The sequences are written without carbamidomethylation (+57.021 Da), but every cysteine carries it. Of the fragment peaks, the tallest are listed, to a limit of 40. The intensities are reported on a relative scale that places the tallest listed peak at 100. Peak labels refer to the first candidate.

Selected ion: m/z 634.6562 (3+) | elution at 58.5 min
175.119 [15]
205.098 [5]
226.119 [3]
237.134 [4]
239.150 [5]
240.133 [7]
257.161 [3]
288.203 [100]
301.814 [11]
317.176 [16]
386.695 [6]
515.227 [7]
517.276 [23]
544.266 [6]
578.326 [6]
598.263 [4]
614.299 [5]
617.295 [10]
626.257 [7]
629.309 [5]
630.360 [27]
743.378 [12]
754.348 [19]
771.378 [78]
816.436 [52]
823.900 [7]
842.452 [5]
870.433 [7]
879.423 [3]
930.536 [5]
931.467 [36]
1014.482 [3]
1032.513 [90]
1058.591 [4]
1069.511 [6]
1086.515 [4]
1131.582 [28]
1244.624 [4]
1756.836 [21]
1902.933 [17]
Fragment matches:
m/z 175.119: y1
m/z 237.134: internal-HV
m/z 239.150: b2-H2O
m/z 240.133: b2-NH3
m/z 257.161: b2
m/z 288.203: y2
m/z 515.227: internal-TFEH
m/z 517.276: y4
m/z 617.295: b5-NH3
m/z 630.360: y5
m/z 754.348: b6-NH3
m/z 771.378: b6
m/z 816.436: y6
m/z 931.467: y7
m/z 1032.513: y8
m/z 1086.515: b9
m/z 1131.582: y9
m/z 1756.836: y14-NH3
Top hit: KQTFEHVTDWLNDLR [firm, 99%]
Monoisotopic mass: 1900.9432 Da
Explained intensity: 78%
Cleavages seen: 9 of 14
Observed mass: 1900.947 Da
Order not shown by the fragments: K1-Q2, T3-H6, N12-D13

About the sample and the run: Sample species: Sordaria macrospora. Recorded for this sample: strain: R19027 (wild type); genotype: wild type; genome: PRJNA391581; material: mycelium; time: 7 days; medium: BMM liquid medium; method: trypsin digestion, pH 8. Enzyme used for proteolysis: trypsin.